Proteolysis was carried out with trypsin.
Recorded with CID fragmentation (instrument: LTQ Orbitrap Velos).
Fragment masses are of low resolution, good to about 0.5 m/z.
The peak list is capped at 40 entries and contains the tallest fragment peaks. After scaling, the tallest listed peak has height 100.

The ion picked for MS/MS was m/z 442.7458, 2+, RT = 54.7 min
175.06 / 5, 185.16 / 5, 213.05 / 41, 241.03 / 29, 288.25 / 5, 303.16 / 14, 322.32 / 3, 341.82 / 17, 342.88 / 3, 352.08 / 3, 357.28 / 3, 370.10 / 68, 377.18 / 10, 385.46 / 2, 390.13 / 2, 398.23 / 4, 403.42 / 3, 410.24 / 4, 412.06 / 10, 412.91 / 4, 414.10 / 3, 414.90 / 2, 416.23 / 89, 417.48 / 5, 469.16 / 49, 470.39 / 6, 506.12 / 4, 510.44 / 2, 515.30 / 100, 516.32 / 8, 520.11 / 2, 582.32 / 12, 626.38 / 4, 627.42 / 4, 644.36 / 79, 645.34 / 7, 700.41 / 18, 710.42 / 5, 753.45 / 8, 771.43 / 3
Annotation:
m/z 303.16: y2 +RK
m/z 416.23: y3 +L
m/z 515.30: y4 +V
m/z 644.36: y5 +E
m/z 241.03: b2 +[-17.0265]-QE
m/z 370.10: b3 +E
m/z 469.16: b4 +V
m/z 582.32: b5 +L
m/z 398.23: y3-18
m/z 626.38: y5-18
m/z 352.08: b3-18
m/z 213.05: a2
m/z 516.32: y4 iso1
m/z 645.34: y5 iso1
Assignment: [-17.0265]-QEEVLRK [very strong, 99%]
Molecular formula: C38H65N11O13; Theoretical neutral mass: 883.4763 Da; Mass error: +0.8 ppm; Intensity explained: 79%; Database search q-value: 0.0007; Order taken from the database: Q1-E2, R6-K7